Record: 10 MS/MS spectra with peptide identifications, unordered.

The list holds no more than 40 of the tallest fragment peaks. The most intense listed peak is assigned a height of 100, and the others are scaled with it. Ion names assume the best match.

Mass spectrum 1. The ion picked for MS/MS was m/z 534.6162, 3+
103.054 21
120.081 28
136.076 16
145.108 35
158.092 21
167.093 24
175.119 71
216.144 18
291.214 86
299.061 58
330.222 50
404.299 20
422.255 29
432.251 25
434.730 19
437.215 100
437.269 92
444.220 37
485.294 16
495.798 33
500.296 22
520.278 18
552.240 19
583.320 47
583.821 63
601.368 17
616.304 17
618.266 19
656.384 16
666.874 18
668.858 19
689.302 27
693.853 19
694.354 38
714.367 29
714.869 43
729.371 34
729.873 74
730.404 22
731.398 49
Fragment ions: y1+ (175.12); y3+ (437.22); y4+ (552.24); y11++ (693.85); b1+ (216.14); b9++ (583.32); b11++ (714.37); y1-NH3+ (158.09); b5-NH3+ (656.38); imm(F) (120.08); imm(Y) (136.08); intact tag (145.11); b9++ isotope (583.82); b11++ isotope (714.87)
Rank 1: (itraq4)-AISTRYTLDFDR (0.90)
Modified residues: an iTRAQ 4-plex tag on the N-terminus
Mass error: -3.9 ppm
Share of listed intensity explained: 37%
Backbone bonds with an ion: 4 of 11
Neutral mass: 1600.827 Da

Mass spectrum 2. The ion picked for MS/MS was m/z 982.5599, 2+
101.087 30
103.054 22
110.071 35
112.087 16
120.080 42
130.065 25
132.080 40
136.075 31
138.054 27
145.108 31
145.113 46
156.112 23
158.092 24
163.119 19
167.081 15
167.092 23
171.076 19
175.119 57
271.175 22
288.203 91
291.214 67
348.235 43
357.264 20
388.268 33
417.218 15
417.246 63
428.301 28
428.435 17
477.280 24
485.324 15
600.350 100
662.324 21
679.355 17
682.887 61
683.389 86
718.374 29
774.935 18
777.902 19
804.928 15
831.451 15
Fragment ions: y1+ (175.12); y2+ (288.20); y3+ (417.25); y6+ (718.37); y7+ (831.45); y10++ (682.89); b2+ (357.26); b3+ (428.30); b4+ (485.32); b5+ (600.35); y1-NH3+ (158.09); y2-NH3+ (271.18); imm(R-NH3) (112.09); imm(F) (120.08); y10++ isotope (683.39)
Rank 1: (itraq4)-VLAGDK(itraq4)NFITAEELR (0.99)
Modified residues: an iTRAQ 4-plex tag on the N-terminus and an iTRAQ 4-plex tag on K6
Mass error: +3.6 ppm
Share of listed intensity explained: 50%
Backbone bonds with an ion: 9 of 14
Neutral mass: 1963.105 Da

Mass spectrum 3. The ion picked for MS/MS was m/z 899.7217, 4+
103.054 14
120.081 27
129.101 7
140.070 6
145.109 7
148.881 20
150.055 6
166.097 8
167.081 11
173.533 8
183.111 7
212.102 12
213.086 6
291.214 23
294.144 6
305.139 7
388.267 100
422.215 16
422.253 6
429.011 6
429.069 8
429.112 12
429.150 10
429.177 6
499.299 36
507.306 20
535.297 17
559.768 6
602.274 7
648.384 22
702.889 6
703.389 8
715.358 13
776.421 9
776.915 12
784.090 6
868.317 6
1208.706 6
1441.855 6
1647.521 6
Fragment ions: y1+ (291.21); y2+ (388.27); y8++ (559.77); b2+ (422.22); b3+ (535.30); b4+ (648.38); b9++ (702.89); b10++ (776.42); y3-H2O+ (499.30); a3+ (507.31); imm(F) (120.08); intact tag (145.11); b9++ isotope (703.39)
Rank 1: (itraq4)-YNILPEK(itraq4)EEFPFALGVQTLPQTC(cam)DEPK(itraq4) (0.90)
Modified residues: an iTRAQ 4-plex tag on the N-terminus, an iTRAQ 4-plex tag on K7, carbamidomethylation on C23 and an iTRAQ 4-plex tag on K27
Mass error: -1.9 ppm
Share of listed intensity explained: 57%
Backbone bonds with an ion: 8 of 26
Neutral mass: 3594.858 Da

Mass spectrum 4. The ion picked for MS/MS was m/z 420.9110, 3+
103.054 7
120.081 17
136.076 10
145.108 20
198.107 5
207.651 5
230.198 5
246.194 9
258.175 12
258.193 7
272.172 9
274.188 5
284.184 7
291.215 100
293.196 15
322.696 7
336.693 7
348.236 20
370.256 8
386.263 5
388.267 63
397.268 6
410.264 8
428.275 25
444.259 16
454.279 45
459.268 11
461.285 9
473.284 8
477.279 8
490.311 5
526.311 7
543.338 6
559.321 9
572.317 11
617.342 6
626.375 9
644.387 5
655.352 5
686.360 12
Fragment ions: y1+ (291.22); y2+ (454.28); y3+ (617.34); b2++ (207.65); b3+ (543.34); b3++ (272.17); b4+ (644.39); b4++ (322.70); y1-NH3+ (274.19); b2-NH3+ (397.27); b3-NH3+ (526.31); b4-H2O+ (626.38); imm(Y) (136.08); intact tag (145.11)
Rank 1: (itraq4)-RLETYYK(itraq4) (0.99)
Modified residues: an iTRAQ 4-plex tag on the N-terminus and an iTRAQ 4-plex tag on K7
Mass error: -0.5 ppm
Share of listed intensity explained: 43%
Backbone bonds with an ion: 5 of 6
Neutral mass: 1259.711 Da

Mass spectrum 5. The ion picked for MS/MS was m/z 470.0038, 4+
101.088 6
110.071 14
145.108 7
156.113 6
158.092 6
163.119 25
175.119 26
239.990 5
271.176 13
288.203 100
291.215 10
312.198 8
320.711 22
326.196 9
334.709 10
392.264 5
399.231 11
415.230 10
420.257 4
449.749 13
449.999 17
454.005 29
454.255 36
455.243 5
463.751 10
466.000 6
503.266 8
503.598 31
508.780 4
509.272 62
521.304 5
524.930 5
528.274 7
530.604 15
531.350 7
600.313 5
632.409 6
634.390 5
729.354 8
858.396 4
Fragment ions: y1+ (175.12); y2+ (288.20); b2+ (531.35); b3++ (334.71); b4++ (399.23); b5++ (463.75); b6++ (528.27); b9+++ (530.60); y1-NH3+ (158.09); y2-NH3+ (271.18); b3-NH3++ (326.20); b5-NH3++ (455.24); prec-CH4SO++++ (454.01); imm(H) (110.07); intact tag (145.11); prec-CH4SO++++ isotope (454.26)
Rank 1: (itraq4)-K(itraq4)NHEEEM(ox)K(itraq4)DLR (0.99)
Modified residues: an iTRAQ 4-plex tag on the N-terminus, an iTRAQ 4-plex tag on K1, oxidation on M7 and an iTRAQ 4-plex tag on K8
Mass error: +1.2 ppm
Share of listed intensity explained: 52%
Backbone bonds with an ion: 7 of 10
Neutral mass: 1875.986 Da

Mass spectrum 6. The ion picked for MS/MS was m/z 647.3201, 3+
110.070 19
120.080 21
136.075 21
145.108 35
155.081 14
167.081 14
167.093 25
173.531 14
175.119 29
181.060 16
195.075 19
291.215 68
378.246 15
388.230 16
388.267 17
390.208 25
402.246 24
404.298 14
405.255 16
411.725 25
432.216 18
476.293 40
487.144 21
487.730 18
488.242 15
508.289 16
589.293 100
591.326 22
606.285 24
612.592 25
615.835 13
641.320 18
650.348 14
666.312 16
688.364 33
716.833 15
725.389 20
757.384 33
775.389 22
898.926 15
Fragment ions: y1+ (175.12); y3+ (390.21); y5+ (606.29); y11++ (666.31); y12++ (716.83); b3+ (508.29); b4-H2O+ (591.33); prec-H2O+++ (641.32); imm(Y) (136.08); intact tag (145.11)
Rank 1: (itraq4)-SYLTPVRDEESESQR (0.90)
Modified residues: an iTRAQ 4-plex tag on the N-terminus
Mass error: -1.0 ppm
Share of listed intensity explained: 23%
Backbone bonds with an ion: 5 of 14
Neutral mass: 1938.938 Da

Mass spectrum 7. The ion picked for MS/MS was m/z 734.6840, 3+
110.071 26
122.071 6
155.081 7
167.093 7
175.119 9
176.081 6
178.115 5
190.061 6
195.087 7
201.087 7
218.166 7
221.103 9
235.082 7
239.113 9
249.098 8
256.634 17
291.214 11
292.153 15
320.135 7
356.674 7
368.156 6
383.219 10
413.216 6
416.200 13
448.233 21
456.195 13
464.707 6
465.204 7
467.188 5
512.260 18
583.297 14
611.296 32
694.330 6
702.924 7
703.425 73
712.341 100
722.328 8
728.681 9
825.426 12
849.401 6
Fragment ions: y1+ (175.12); y3+ (448.23); y4+ (611.30); y6+ (849.40); b2+ (383.22); b3+ (512.26); b3++ (256.63); b4+ (583.30); b4++ (292.15); b5+ (712.34); b5++ (356.67); b6+ (825.43); b6++ (413.22); y6-H2O++ (416.20); b5-H2O+ (694.33); a1+ (218.17); prec-H2O+++ (728.68); EA internal (201.09); HT-H2O internal (221.10); HT internal (239.11); HEAE internal (467.19); imm(H) (110.07)
Rank 1: (itraq4)-THEAEIVEGENHTYC(cam)IR (0.95); (itraq4)-THEAEIVEGENTHYC(cam)IR (0.05)
These differ by one swap of neighbours.
Modified residues: an iTRAQ 4-plex tag on the N-terminus and carbamidomethylation on C15
Mass error: +0.4 ppm
Share of listed intensity explained: 64%
Backbone bonds with an ion: 9 of 16
Neutral mass: 2201.030 Da

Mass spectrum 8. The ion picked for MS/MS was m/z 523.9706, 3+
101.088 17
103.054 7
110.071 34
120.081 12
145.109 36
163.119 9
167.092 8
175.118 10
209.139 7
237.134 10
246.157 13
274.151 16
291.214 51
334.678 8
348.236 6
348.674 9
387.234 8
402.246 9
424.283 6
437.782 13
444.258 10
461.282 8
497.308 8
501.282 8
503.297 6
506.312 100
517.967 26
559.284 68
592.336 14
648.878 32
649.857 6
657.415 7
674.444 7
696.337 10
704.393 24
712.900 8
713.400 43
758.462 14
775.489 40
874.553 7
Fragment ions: y1+ (291.21); y4+ (674.44); y5+ (775.49); y6+ (874.55); y6++ (437.78); y7++ (506.31); y9++ (592.34); y10++ (648.88); b1+ (274.15); b2+ (387.23); b3+ (444.26); b4+ (559.28); b5+ (696.34); b5++ (348.67); y4-NH3+ (657.42); y5-NH3+ (758.46); y7-H2O++ (497.31); a1+ (246.16); prec-H2O+++ (517.97); HV-CO internal (209.14); HV internal (237.13); imm(H) (110.07); intact tag (145.11)
Rank 1: (itraq4)-ELGDHVTNLRK(itraq4) (0.99)
Modified residues: an iTRAQ 4-plex tag on the N-terminus and an iTRAQ 4-plex tag on K11
Mass error: +1.4 ppm
Share of listed intensity explained: 73%
Backbone bonds with an ion: 8 of 10
Neutral mass: 1568.890 Da

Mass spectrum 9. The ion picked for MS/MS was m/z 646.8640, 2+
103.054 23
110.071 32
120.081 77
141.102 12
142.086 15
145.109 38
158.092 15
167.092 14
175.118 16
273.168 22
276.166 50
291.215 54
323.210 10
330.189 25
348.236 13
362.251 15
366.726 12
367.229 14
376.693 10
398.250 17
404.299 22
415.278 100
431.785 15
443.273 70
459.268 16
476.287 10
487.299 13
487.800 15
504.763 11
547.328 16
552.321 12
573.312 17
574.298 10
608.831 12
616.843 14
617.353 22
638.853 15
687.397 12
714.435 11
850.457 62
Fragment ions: y1+ (175.12); y4+ (459.27); y7+ (850.46); b1+ (273.17); b2+ (330.19); b3+ (443.27); b5+ (687.40); y1-NH3+ (158.09); a3+ (415.28); imm(F) (120.08); intact tag (145.11)
Rank 1: (itraq4)-QGIPFFGQVR (0.99)
Modified residues: an iTRAQ 4-plex tag on the N-terminus
Mass error: -1.9 ppm
Share of listed intensity explained: 47%
Backbone bonds with an ion: 6 of 9
Neutral mass: 1291.713 Da

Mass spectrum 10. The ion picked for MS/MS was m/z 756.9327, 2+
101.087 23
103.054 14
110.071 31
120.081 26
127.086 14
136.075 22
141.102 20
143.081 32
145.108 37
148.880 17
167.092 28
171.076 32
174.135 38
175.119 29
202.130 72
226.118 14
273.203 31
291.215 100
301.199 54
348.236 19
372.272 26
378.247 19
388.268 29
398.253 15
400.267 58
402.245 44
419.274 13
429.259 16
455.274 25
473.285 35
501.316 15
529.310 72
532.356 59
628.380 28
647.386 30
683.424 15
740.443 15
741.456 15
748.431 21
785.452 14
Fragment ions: y1+ (291.22); y2+ (419.27); y3+ (532.36); y4+ (647.39); b1+ (202.13); b2+ (301.20); b3+ (400.27); b4+ (529.31); b5+ (628.38); y2-NH3+ (402.25); a1+ (174.14); a2+ (273.20); a3+ (372.27); a4+ (501.32); imm(H) (110.07); intact tag (145.11)
Rank 1: (itraq4)-GVVEVTHDLQK(itraq4) (0.99)
Modified residues: an iTRAQ 4-plex tag on the N-terminus and an iTRAQ 4-plex tag on K11
Mass error: -2.8 ppm
Share of listed intensity explained: 58%
Backbone bonds with an ion: 9 of 10
Neutral mass: 1511.851 Da

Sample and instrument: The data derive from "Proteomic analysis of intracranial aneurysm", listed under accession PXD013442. The sample was prepared from Homo sapiens. Conditions of this sample: material: brain vessel tissue; groups in itraq mix: control and three intracranial aneurysm subgroups (pooled). Protease: trypsin. Mass spectrometer: LTQ Orbitrap. Fragmentation method: HCD.